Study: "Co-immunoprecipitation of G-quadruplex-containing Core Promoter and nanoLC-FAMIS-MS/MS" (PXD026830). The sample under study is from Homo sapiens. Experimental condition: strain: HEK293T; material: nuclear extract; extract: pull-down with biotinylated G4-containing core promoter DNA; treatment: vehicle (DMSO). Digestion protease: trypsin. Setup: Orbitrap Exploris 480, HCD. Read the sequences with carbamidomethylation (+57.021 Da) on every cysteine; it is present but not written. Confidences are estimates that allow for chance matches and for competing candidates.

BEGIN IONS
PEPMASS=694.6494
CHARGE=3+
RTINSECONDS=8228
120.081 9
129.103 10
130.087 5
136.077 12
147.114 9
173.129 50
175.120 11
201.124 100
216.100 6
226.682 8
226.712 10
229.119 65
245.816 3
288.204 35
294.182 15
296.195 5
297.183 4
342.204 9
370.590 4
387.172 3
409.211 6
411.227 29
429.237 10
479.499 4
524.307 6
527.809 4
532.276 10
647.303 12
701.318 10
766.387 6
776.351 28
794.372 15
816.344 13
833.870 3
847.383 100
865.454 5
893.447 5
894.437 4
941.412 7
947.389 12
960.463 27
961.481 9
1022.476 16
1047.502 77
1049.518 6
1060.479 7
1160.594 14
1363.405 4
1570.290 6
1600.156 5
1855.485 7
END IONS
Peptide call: SLSQEGVAVEIMDYEDFK with a sodium ion in place of a proton (+21.982 Da); the site is not settled (strong, 90%)
Protein: DNA dC->dU-editing enzyme APOBEC-3C (APOBEC3C, Q9NRW3); Position in protein: 137-154; Protein's organism: Homo sapiens; Precursor neutral mass: 2080.926 Da
Identified fragments:
imm F: 120.08
y1-H2O: 129.10
y1-NH3: 130.09
imm Y: 136.08
y1: 147.11
a2: 173.13
b2: 201.12
y2: 294.18
int(VEI): 342.20
y3: 409.21
y5: 701.32
b8-H2O: 776.35
b8: 794.37
y6: 816.34
y14 2+: 833.87
b9: 893.45
y16 2+: 941.41
y7: 947.39
b10: 1022.48
y8: 1060.48